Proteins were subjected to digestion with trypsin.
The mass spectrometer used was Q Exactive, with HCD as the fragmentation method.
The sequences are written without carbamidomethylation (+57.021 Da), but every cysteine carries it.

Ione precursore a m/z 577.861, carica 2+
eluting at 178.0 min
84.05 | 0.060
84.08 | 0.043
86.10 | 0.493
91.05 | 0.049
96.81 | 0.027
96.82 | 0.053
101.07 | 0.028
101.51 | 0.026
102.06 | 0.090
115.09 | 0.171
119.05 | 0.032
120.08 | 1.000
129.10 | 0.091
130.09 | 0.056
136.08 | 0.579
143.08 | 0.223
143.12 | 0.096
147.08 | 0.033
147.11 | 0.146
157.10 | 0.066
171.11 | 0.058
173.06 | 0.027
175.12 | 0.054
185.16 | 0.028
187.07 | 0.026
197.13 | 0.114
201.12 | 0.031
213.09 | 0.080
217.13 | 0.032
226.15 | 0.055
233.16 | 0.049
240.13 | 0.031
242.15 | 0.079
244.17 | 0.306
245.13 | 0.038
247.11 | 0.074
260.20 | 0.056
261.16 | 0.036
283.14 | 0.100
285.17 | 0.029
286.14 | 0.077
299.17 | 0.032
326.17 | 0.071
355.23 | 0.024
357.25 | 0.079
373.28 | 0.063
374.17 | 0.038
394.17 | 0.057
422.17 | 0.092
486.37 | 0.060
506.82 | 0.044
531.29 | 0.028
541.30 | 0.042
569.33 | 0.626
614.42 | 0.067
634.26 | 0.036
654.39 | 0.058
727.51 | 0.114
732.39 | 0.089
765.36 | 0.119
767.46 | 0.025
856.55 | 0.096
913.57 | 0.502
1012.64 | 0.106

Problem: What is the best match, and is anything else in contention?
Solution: AAVGQ(deam)LQLLIK
Confidence: 0.99
Not ruled out: none

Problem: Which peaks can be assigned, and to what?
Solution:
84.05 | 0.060 immonium Q-NH3
84.08 | 0.043 immonium K-NH3
86.10 | 0.493 immonium L/I
91.05 | 0.049 unknown
96.81 | 0.027 unknown
96.82 | 0.053 unknown
101.07 | 0.028 immonium Q
101.51 | 0.026 unknown
102.06 | 0.090 unknown
115.09 | 0.171 a2
119.05 | 0.032 unknown
120.08 | 1.000 unknown
129.10 | 0.091 y1-H2O
130.09 | 0.056 y1-NH3
136.08 | 0.579 unknown
143.08 | 0.223 b2
143.12 | 0.096 unknown
147.08 | 0.033 unknown
147.11 | 0.146 y1
157.10 | 0.066 unknown
171.11 | 0.058 unknown
173.06 | 0.027 unknown
175.12 | 0.054 unknown
185.16 | 0.028 unknown
187.07 | 0.026 unknown
197.13 | 0.114 unknown
201.12 | 0.031 unknown
213.09 | 0.080 unknown
217.13 | 0.032 unknown
226.15 | 0.055 unknown
233.16 | 0.049 unknown
240.13 | 0.031 unknown
242.15 | 0.079 b3
244.17 | 0.306 unknown
245.13 | 0.038 unknown
247.11 | 0.074 unknown
260.20 | 0.056 y2
261.16 | 0.036 unknown
283.14 | 0.100 unknown
285.17 | 0.029 unknown
286.14 | 0.077 int(VGQ(deam))
299.17 | 0.032 b4
326.17 | 0.071 unknown
355.23 | 0.024 int(LQL)
357.25 | 0.079 unknown
373.28 | 0.063 y3
374.17 | 0.038 unknown
394.17 | 0.057 unknown
422.17 | 0.092 unknown
486.37 | 0.060 y4
506.82 | 0.044 y9 2+
531.29 | 0.028 unknown
541.30 | 0.042 b6
569.33 | 0.626 unknown
614.42 | 0.067 y5
634.26 | 0.036 unknown
654.39 | 0.058 unknown
727.51 | 0.114 y6
732.39 | 0.089 unknown
765.36 | 0.119 unknown
767.46 | 0.025 unknown
856.55 | 0.096 y7
913.57 | 0.502 y8
1012.64 | 0.106 y9